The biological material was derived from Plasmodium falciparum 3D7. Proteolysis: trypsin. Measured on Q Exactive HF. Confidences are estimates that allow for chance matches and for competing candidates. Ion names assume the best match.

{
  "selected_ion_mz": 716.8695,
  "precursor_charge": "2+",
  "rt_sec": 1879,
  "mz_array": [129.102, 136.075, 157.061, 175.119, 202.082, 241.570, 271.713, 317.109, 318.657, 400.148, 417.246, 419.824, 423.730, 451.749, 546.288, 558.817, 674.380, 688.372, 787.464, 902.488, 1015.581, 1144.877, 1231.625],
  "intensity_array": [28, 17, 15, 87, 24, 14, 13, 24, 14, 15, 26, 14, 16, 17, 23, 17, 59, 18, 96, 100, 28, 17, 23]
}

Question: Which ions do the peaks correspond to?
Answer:
175.119,y(1)
202.082,b(2)
317.109,b(3)
400.148,b(4)-H2O
417.246,y(3)
451.749,y(7)++
546.288,y(4)
558.817,y(9)++
674.380,y(5)
787.464,y(6)
902.488,y(7)
1015.581,y(8)

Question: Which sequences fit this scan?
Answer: SNDTLDIKEIER, 99%

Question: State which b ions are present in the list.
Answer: b2 and b3.